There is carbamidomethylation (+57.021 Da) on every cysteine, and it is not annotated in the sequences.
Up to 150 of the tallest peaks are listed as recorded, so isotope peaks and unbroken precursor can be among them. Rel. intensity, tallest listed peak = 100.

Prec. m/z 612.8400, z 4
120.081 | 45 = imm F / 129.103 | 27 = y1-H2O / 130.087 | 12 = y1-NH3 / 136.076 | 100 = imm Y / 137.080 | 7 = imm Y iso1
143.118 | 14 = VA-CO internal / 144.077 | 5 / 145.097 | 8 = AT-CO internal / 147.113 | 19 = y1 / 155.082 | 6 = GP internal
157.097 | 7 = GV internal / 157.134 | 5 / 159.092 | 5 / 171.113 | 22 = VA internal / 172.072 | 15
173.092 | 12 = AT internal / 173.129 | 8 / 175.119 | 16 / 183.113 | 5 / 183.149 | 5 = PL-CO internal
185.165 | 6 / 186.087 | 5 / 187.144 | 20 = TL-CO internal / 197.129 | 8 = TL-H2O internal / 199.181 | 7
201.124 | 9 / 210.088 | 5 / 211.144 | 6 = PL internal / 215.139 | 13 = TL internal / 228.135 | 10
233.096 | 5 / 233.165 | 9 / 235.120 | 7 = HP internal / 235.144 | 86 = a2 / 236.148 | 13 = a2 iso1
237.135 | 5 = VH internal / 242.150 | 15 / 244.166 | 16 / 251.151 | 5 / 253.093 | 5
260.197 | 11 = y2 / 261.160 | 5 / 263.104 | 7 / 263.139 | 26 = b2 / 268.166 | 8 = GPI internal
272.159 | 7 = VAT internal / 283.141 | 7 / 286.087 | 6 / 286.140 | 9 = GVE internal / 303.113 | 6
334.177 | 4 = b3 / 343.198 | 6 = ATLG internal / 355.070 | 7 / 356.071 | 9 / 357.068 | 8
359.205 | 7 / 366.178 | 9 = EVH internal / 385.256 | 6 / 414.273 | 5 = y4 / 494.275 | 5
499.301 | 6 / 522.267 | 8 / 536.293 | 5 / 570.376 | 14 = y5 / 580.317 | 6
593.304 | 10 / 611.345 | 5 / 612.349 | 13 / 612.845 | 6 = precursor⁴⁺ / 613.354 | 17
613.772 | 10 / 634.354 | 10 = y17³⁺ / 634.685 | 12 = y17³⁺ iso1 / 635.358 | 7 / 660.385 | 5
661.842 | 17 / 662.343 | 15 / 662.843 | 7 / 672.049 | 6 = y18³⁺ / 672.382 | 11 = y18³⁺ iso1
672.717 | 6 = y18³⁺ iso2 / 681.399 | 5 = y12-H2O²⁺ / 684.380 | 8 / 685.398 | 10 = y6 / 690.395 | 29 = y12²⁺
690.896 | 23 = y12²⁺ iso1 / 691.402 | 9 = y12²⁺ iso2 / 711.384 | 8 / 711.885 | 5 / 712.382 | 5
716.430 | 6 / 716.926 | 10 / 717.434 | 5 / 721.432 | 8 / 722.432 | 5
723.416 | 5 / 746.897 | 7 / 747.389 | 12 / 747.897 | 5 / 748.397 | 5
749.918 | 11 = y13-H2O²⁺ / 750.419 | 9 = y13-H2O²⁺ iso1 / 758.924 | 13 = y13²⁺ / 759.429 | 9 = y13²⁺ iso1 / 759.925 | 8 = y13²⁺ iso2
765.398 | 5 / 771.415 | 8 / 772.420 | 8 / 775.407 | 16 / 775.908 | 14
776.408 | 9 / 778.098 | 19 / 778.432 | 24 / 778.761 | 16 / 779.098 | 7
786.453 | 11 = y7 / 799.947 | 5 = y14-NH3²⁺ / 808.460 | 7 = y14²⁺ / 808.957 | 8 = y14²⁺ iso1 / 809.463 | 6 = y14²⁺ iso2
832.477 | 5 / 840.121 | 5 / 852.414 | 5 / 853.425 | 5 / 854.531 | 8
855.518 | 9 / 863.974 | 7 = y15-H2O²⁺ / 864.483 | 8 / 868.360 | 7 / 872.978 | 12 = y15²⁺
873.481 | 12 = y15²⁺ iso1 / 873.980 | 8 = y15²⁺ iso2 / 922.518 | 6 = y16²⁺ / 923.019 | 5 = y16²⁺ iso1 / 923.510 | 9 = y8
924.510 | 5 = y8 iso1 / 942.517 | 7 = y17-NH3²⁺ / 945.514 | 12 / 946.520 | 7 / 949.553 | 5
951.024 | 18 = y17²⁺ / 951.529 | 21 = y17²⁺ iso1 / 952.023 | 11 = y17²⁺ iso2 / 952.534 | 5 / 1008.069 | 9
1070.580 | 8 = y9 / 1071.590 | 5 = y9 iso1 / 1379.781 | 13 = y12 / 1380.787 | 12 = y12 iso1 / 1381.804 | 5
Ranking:
* YVATLGVEVHPLVFHTN[Deamidated]RGPIK [confident, 99%]
Mods: deamidation on N17
Chemical formula: C114H178N30O30
Explained intensity: 58%
Bonds covered: 17 of 21
Species: Homo sapiens
Neutral mass: 2447.331 Da
Order not shown by the fragments: Y1-V2, P11-V13, G19-P20

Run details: Species: Homo sapiens. Sample conditions: run type: fraction series; strain: HEK293; material: cells; dose: 250 µg peptide; fraction: 06. For digestion, trypsin was used. The data were collected using HCD fragmentation.